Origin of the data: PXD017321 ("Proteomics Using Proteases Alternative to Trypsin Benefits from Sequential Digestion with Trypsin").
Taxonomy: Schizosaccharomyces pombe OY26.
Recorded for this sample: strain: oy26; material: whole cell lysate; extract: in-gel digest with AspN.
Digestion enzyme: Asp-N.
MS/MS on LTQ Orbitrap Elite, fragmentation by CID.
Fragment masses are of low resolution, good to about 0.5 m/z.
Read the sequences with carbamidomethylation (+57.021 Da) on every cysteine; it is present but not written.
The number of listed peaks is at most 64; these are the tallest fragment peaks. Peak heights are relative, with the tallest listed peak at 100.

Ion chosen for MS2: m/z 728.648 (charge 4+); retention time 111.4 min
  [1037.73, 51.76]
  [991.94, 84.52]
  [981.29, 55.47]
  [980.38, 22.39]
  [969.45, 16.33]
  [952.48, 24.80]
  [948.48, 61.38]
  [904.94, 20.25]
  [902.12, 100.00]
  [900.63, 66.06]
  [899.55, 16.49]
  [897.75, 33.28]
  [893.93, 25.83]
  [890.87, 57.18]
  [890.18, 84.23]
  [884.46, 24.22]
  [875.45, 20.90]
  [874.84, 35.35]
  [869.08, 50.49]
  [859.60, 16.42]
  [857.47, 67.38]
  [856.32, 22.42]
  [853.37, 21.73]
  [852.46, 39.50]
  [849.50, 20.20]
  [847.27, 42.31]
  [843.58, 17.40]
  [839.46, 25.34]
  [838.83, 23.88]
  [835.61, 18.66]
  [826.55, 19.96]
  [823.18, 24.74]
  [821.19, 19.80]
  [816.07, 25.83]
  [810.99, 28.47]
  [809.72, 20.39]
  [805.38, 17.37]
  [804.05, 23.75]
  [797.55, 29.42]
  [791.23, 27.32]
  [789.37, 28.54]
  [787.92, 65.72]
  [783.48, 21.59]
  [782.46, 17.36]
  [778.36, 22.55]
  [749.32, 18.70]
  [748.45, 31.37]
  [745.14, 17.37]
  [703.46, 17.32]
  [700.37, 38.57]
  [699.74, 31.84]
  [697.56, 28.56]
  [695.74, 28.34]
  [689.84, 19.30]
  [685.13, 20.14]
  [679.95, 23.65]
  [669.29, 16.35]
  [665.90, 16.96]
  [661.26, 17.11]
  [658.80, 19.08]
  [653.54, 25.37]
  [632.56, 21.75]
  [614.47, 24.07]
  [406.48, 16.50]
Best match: DKVNRLIICGGMAFTFLKVLNGM(+15.99)KIG
Reliability: 90%
Other candidates: DKVNRLIICGGM(+15.99)AFTFLKVLNGMKIG [10%]
Molecular formula: C130H219N35O34S3
Theoretical neutral mass: 2910.5646 Da
Backbone bonds with an ion: 8 of 25
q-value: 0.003
Species: Schizosaccharomyces pombe
Observed mass: 2910.563 Da
Order not fixed by the main ion series: D1-K2, N4-I7, M12-K18, L20-G26
Matched peaks, assuming the first:
- y7, 748.45
- y7 isotope, 749.32
- b7, 839.46
- y15^2, 843.58
- y8, 847.27
- y23^3, 857.47
- y24^3, 890.18
- y17^2, 900.63
- b8, 952.48